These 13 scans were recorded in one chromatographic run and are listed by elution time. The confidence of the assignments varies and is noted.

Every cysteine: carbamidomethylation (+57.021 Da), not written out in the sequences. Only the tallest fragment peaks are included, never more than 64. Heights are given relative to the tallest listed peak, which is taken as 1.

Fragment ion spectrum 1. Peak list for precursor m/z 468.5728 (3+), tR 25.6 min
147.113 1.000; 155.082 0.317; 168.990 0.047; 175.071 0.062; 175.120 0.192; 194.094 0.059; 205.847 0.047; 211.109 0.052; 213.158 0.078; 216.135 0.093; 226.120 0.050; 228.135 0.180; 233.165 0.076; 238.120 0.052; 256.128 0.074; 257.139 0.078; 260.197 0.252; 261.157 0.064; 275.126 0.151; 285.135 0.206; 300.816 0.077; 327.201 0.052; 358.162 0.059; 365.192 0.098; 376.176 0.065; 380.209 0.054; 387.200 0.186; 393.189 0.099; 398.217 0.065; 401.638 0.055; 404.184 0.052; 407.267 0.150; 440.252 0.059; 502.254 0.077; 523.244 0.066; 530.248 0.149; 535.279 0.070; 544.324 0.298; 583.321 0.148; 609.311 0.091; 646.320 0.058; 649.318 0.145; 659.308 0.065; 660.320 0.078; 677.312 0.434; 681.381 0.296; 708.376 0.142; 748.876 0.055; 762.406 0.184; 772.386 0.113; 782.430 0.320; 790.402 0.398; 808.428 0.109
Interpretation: unknown
A peptide near this m/z would explain some peaks: GPTHHFIK (2+), giving y1 147.113, b2 155.082, b3 256.128, y2 260.197, b4 393.189, y3 407.267, b5 530.248, y4 544.324, b6 677.312, y5 681.381, y6 782.430, b7 790.402

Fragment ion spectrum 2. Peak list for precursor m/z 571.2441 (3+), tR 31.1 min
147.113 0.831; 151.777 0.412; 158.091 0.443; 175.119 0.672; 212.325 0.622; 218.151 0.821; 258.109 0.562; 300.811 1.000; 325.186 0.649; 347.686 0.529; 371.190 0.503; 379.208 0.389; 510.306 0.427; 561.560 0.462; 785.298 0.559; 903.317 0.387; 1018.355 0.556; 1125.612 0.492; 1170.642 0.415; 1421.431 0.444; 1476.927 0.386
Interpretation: DREEDEEDAYERR
ID confidence: 0.70
Not ruled out: another sequence or form, 0.30
Fragment ions:
175.119 → y1 +R
347.686 → y5^2
903.317 → b7
1018.355 → b8 +D
158.091 → y1-17

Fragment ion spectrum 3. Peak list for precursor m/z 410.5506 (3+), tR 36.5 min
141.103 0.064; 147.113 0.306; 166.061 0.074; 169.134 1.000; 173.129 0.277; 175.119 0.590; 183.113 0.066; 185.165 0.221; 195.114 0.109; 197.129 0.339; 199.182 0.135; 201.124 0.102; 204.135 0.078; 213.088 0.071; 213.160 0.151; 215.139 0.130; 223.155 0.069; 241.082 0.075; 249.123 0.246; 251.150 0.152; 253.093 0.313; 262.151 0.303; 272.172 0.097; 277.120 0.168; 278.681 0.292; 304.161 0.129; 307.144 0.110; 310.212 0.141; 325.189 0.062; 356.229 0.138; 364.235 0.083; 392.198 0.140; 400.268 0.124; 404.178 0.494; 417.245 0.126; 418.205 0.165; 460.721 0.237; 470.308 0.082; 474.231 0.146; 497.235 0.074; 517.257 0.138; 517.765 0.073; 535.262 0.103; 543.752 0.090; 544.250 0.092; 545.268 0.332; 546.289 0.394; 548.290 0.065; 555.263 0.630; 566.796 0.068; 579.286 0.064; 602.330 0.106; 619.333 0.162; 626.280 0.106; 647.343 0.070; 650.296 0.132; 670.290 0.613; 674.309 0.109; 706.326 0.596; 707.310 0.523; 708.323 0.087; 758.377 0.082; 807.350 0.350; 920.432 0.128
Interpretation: unassigned

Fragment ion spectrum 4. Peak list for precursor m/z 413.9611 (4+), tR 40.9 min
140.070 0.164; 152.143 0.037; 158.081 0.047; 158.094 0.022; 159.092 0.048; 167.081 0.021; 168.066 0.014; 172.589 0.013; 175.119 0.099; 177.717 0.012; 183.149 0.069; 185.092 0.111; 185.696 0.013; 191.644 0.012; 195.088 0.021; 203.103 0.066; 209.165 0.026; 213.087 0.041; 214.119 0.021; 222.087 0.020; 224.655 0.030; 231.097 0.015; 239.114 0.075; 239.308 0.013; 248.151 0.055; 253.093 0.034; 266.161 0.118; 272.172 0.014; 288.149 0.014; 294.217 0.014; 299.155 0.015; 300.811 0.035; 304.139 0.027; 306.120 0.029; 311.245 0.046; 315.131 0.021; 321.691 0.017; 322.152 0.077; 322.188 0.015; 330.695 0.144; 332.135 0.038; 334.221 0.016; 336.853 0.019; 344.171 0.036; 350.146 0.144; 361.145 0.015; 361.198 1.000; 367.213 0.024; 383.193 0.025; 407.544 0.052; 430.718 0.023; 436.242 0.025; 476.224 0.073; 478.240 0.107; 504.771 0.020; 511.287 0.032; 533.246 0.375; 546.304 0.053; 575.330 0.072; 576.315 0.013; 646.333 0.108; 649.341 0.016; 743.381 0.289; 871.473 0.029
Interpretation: none found
A peptide near this m/z would explain some peaks: ETHKPLGDWR (3+), giving y1 175.119, b2 231.097, y2 361.198, y3 476.224, y4 533.246, y5 646.333, y6 743.381, y7 871.473

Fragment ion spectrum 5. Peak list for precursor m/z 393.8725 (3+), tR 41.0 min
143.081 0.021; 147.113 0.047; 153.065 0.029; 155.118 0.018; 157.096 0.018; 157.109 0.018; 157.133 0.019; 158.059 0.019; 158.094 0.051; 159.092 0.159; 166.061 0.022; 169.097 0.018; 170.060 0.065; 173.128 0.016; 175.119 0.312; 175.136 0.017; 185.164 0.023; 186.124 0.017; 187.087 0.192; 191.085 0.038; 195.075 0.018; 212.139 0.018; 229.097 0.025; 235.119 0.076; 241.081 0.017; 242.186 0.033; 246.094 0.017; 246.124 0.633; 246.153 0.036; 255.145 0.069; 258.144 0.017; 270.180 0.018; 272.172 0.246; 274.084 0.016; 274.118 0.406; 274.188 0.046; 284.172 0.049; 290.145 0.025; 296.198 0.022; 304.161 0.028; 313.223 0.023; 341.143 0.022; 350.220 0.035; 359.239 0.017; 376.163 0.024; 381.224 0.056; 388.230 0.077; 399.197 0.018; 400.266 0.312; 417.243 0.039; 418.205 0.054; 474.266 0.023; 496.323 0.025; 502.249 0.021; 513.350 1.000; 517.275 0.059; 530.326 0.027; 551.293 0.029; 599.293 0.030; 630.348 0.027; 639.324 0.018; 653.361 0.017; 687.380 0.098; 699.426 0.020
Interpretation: unidentified

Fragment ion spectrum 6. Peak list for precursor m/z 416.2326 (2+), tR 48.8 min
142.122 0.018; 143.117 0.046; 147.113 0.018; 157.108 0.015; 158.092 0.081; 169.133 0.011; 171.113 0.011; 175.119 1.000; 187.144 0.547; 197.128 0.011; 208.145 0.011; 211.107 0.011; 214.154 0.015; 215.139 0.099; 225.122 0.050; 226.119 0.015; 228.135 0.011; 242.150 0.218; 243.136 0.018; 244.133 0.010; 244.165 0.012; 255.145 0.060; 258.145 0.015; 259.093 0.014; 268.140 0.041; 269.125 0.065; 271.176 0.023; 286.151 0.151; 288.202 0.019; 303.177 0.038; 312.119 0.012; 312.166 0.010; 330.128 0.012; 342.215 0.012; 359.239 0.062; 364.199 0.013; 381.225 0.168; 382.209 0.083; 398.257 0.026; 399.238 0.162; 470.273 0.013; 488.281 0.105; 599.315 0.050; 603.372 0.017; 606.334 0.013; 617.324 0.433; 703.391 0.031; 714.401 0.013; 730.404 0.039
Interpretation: TLEEAIR
ID confidence: 0.95
Bond coverage: 6 of 6
Order not fixed by the main ion series: none
Fragment ions:
175.119 → y1 +R
288.202 → y2 +I
359.239 → y3 +A
488.281 → y4 +E
617.324 → y5 +E
730.404 → y6 +L
215.139 → b2 +TL
157.108 → y1-18
158.092 → y1-17
271.176 → y2-17
342.215 → y3-17
470.273 → y4-18
599.315 → y5-18
197.128 → b2-18
187.144 → a2
225.122 → int. LE-18
243.136 → int. LE
259.093 → int. EE
312.119 → int. EEA-18
330.128 → int. EEA

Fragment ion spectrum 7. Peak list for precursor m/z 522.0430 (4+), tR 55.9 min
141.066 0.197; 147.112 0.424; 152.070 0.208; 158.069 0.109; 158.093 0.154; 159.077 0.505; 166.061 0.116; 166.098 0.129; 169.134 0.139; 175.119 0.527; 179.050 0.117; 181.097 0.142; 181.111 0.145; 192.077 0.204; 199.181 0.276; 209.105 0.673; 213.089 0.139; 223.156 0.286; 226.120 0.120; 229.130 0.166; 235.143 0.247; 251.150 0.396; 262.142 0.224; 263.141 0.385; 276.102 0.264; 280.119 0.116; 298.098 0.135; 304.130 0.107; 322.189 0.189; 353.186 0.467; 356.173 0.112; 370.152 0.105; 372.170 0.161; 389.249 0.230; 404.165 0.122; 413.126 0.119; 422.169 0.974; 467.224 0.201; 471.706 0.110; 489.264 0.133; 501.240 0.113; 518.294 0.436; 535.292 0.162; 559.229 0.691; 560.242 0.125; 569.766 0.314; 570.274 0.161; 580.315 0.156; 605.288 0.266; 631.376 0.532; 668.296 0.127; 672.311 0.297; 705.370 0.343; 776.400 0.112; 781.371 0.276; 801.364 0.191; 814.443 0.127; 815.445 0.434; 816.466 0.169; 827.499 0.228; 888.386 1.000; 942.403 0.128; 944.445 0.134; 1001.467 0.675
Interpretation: no confident match

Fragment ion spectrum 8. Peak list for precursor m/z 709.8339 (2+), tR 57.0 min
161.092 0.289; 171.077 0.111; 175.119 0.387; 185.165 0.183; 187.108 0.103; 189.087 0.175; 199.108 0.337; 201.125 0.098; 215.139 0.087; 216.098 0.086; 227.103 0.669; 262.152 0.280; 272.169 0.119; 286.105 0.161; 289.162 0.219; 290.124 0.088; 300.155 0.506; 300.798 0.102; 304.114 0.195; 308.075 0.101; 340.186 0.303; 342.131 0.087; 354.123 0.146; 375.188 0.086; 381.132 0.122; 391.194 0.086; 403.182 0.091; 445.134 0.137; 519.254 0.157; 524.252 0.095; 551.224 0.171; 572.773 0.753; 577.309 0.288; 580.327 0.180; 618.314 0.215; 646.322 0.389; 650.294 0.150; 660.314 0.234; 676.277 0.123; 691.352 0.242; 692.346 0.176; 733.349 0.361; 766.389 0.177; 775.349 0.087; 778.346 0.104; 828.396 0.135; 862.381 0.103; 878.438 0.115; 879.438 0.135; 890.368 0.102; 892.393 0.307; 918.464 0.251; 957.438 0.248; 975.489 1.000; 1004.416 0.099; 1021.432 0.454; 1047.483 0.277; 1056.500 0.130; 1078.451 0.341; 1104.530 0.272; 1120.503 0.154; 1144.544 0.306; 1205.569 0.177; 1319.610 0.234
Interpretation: not identified
A peptide near this m/z would explain some peaks: TSDVKDSETDPELVNTGEGKDVQESR (4+), giving y1 175.119, b2 189.087, y2 262.152, b3 304.114, y3 391.194, b4 403.182, y4 519.254, y6 733.349, b8 862.381, y8 918.464, b10 1078.451, y10 1104.530, y11 1205.569, y12 1319.610

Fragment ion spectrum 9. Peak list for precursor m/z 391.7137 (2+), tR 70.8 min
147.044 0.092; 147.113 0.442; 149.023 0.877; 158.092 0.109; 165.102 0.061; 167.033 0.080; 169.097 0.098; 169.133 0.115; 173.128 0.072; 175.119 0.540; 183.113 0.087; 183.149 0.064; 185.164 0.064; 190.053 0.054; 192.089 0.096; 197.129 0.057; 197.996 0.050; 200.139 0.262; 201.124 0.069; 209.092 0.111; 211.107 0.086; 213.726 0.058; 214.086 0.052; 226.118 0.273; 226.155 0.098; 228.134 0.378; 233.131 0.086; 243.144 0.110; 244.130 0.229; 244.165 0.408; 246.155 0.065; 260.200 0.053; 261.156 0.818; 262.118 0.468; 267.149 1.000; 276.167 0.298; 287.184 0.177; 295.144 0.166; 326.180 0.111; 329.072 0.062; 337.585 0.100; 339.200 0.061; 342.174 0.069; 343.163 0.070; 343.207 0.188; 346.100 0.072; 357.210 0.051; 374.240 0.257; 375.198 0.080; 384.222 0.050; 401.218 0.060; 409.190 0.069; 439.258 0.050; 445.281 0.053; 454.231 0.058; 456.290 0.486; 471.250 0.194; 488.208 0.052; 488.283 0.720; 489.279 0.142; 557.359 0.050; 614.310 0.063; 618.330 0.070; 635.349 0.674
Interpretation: no reliable match

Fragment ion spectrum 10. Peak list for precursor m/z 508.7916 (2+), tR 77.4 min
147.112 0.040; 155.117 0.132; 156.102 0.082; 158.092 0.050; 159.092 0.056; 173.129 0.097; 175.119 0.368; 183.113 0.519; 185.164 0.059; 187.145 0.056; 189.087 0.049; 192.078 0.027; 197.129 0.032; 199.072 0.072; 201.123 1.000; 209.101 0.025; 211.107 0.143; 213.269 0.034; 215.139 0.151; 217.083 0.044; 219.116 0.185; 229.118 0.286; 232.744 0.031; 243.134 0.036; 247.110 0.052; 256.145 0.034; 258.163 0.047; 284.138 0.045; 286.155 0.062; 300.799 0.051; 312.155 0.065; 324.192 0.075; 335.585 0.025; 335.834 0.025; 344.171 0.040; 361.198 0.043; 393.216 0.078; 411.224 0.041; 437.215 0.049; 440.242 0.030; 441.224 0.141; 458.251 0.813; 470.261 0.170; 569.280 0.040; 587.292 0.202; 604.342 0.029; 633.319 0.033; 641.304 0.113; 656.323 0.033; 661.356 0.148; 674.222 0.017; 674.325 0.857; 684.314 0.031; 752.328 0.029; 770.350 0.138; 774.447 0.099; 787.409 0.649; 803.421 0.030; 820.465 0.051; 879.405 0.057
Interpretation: EILGGLTGTR
ID confidence: 0.40
Not ruled out: another sequence or form, 0.60
Fragment ions:
175.119 → y1 +R
604.342 → y6
774.447 → y8 +LG
243.134 → b2 +EI
470.261 → b5 +LGG
158.092 → y1-17
215.139 → a2

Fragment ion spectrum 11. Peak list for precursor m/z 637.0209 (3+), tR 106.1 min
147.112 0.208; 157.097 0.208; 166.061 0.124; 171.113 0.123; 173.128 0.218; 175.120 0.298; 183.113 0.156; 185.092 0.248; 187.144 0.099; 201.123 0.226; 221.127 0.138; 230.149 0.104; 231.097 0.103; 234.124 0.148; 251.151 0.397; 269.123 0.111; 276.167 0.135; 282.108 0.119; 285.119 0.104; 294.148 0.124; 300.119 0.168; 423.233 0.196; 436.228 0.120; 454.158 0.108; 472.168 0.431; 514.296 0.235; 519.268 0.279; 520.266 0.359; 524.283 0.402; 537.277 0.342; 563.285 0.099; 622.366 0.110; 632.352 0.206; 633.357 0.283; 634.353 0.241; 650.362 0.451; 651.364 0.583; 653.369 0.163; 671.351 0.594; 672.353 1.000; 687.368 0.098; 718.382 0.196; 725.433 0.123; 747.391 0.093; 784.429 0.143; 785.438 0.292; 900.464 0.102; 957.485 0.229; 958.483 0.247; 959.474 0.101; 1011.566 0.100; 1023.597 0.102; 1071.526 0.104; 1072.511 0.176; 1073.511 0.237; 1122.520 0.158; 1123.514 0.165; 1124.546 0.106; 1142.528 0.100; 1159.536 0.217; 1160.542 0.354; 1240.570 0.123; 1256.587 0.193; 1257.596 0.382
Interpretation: VTEELAAATAQVSHLQLK
ID confidence: 0.40
Not ruled out: another sequence or form, 0.60
Fragment ions:
147.112 → y1 +K
725.433 → y6
1023.597 → y9 +AQV
201.123 → b2 +VT
957.485 → b10
183.113 → b2-18
173.128 → a2
958.483 → b10 13C
Probable co-eluting peptide: IHGQTIPSDGDIFTFTR (3+), giving y1 175.120, b2 251.151, y2 276.167, y3 423.233, b4 436.228, y4 524.283, b5 537.277, b6 650.362, y5 671.351

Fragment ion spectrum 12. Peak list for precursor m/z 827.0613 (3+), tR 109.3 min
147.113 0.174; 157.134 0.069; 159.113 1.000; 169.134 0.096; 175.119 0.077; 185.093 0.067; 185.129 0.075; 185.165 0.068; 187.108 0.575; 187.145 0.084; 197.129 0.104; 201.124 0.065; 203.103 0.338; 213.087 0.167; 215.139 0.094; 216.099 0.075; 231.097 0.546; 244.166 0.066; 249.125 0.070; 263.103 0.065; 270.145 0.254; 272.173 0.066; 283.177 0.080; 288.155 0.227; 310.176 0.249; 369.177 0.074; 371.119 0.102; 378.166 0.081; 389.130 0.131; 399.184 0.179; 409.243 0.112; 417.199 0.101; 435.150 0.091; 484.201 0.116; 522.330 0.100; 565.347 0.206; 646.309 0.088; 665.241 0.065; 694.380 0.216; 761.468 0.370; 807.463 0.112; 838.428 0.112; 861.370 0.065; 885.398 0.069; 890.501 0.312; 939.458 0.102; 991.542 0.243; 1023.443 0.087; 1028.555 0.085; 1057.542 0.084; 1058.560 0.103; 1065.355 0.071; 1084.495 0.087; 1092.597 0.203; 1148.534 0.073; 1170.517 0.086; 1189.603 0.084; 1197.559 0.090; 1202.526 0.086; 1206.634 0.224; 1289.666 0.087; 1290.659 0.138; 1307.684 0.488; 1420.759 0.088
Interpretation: not identified

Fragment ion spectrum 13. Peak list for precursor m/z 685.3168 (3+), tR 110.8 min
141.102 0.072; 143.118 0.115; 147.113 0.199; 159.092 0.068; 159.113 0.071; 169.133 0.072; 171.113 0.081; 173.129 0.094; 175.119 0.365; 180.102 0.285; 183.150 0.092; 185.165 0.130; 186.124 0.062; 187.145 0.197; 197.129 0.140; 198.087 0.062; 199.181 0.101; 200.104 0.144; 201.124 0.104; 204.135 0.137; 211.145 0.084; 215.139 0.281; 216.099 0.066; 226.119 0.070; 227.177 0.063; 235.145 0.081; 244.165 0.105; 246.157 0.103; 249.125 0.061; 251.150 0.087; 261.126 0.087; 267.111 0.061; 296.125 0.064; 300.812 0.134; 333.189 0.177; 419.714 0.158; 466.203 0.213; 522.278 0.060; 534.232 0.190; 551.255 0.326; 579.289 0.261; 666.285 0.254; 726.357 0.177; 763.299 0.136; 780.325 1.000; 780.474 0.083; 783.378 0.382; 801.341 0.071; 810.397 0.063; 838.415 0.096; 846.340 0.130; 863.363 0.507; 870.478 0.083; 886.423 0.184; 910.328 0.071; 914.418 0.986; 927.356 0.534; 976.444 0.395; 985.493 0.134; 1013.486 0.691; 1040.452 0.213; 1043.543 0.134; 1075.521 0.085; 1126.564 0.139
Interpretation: no peptide assigned

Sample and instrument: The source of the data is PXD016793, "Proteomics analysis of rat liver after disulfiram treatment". The sample derives from Rattus norvegicus. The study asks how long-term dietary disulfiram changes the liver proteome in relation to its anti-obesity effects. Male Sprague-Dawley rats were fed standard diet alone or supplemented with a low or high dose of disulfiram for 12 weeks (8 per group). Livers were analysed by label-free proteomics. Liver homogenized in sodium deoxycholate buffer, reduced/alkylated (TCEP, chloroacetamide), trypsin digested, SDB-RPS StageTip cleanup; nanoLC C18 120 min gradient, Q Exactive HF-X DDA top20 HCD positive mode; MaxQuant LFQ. The proteins had been digested by trypsin. Ion dissociation was performed by HCD.